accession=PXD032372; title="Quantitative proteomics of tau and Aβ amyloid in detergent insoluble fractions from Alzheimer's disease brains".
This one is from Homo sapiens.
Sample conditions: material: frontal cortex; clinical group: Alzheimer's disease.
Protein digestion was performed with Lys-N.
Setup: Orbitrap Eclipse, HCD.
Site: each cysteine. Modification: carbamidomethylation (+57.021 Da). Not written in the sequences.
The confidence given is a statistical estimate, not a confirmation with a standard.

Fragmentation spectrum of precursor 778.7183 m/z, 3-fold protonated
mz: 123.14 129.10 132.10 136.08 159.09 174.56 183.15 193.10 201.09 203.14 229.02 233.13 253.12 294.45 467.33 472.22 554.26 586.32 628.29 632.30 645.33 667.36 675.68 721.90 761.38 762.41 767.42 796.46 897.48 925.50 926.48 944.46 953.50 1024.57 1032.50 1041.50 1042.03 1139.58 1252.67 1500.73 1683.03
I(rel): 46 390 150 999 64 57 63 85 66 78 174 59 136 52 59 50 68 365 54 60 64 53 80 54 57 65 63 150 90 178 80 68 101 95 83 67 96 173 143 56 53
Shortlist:
* KSLGAEPLEVDLKESGEGQGGYA [high]
Mods: none | Molecular formula: C100H160N26O38 | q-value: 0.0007 | Protein match: NAD(P) transhydrogenase, mitochondrial (NNT, Q13423) | Measured neutral mass: 2333.133 Da | Residues whose order the peaks leave open: K1-E6, P7-L8, K13-G21, Y22-A23
Assignments: y2 = 253.12, b6 = 586.32, b8 = 796.46, b9 = 925.50, b10 = 1024.57, b11 = 1139.58, b12 = 1252.67, b21-18(2+) = 1032.50, internal AE = 201.09, internal PLEVDL = 667.36, imm(Y) = 136.08